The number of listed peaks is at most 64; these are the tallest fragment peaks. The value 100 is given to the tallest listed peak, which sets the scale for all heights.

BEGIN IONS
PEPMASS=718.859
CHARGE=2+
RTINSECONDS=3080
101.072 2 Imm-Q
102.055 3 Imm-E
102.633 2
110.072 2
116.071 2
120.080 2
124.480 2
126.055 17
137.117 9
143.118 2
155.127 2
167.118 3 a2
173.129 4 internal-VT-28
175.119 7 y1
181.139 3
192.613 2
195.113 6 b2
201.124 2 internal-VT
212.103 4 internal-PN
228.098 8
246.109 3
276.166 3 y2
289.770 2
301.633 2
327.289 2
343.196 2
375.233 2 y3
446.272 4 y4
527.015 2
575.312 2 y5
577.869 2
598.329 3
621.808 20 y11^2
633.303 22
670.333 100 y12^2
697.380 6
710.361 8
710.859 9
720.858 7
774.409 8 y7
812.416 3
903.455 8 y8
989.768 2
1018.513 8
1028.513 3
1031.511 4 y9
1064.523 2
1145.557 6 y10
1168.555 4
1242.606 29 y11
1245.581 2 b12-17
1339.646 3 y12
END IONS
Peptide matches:
- PPPNQEAQEAVTR (confidence 0.99)
Modifications: none | Chemical formula: C60H97N19O22 | Explained intensity: 61% | Bonds covered: 11 of 12 | Protein match: Plectin (PLEC, Q15149) | Observed mass: 1435.703 Da | Residues the ladder does not order: A7-Q8

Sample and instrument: The sample was obtained from Homo sapiens. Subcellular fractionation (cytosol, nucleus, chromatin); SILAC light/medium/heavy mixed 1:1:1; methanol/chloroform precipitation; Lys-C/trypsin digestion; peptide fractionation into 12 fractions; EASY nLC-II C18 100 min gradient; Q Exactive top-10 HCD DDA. The sample: material: cultured cells; method: SILAC triplex (light, medium, heavy), Q Exactive HCD DDA; mixed cell types: embryonic stem cells, embryonic stem cell-derived MSC, bone marrow-derived MSC; extract: chromatin-bound protein fraction; fraction: 2. Frag. method: HCD.